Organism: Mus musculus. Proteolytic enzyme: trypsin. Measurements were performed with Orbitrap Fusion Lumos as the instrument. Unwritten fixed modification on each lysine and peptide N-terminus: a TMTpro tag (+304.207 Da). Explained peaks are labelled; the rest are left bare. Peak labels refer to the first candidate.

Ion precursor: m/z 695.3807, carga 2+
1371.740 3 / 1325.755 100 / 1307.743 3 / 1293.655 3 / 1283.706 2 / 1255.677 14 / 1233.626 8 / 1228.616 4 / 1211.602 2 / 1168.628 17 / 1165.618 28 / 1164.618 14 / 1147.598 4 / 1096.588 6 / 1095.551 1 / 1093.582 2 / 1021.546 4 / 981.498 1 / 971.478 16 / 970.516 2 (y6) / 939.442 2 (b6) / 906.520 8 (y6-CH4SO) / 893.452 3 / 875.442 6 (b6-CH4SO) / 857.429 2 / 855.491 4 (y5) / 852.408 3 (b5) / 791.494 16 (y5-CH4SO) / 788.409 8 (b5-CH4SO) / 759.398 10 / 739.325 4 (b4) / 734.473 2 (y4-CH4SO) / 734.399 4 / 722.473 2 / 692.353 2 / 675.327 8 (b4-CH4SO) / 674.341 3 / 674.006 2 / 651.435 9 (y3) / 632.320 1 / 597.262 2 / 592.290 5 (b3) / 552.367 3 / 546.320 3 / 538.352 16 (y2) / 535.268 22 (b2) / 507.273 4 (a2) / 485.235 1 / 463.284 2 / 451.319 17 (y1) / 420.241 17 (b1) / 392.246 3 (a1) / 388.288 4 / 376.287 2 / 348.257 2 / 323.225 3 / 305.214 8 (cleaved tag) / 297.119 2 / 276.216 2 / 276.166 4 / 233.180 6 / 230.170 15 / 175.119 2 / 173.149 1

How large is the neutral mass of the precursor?
Evaluating 2 × (m/z − 1.00728) gives 1388.747 Da.

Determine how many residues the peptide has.
Its length is 7 residues.

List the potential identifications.
1. DDGM(+15.99)LSK: 0.99